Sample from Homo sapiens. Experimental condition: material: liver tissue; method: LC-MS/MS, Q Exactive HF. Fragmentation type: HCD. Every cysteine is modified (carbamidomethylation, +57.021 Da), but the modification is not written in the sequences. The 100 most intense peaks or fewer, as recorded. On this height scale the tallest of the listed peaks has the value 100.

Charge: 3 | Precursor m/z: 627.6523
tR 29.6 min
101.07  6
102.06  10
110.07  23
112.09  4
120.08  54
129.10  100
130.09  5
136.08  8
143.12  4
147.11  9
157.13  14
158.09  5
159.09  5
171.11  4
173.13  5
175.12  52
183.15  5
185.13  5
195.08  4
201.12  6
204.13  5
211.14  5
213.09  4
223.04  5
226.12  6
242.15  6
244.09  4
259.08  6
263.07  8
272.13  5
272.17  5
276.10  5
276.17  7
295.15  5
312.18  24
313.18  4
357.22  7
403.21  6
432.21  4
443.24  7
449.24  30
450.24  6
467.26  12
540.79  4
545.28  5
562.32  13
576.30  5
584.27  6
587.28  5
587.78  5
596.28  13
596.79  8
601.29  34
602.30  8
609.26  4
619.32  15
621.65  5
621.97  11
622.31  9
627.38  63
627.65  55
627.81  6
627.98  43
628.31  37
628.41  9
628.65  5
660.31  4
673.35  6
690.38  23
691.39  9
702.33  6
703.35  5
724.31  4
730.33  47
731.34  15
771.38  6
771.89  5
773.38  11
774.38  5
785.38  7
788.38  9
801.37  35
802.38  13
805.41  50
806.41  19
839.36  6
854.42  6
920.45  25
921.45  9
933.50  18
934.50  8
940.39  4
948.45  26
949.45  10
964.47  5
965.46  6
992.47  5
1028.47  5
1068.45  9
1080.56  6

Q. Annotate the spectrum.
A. imm(Q) 101.07 | imm(E) 102.06 | imm(H) 110.07 | imm(R-NH3) 112.09 | imm(F) 120.08 | y1-NH3 158.09 | y1 175.12 | internal-QI 242.15 | internal-DQ 244.09 | b2 272.13 | internal-FK 276.17 | y2-NH3 295.15 | y2 312.18 | y2 M+1 313.18 | y6++ 403.21 | y3-NH3 432.21 | y3 449.24 | y3 M+1 450.24 | y7++ 467.26 | y8++ 540.79 | y4 562.32 | y9++ 576.30 | b5-NH3 584.27 | b10-H2O++ 587.28 | b10-NH3++ 587.78 | b10++ 596.28 | b10++ M+1 596.79 | b5 601.29 | b5 M+1 602.30 | prec-H2O+++ 621.65 | prec-NH3+++ 621.97 | prec-NH3+++ M+1 622.31 | prec+++ 627.65 | prec+++ M+1 627.98 | b11++ 660.31 | y5-NH3 673.35 | y5 690.38 | y5 M+1 691.39 | b6 730.33 | b6 M+1 731.34 | a7 773.38 | a7 M+1 774.38 | b13++ 785.38 | y6-NH3 788.38 | b7 801.37 | b7 M+1 802.38 | y6 805.41 | y6 M+1 806.41 | y14-NH3++ 854.42 | a8 920.45 | a8 M+1 921.45 | y7 933.50 | y7 M+1 934.50 | b8 948.45 | b8 M+1 949.45 | y8 1080.56

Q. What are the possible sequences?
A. RDITDEAFKDQIHHR (confidence 99%)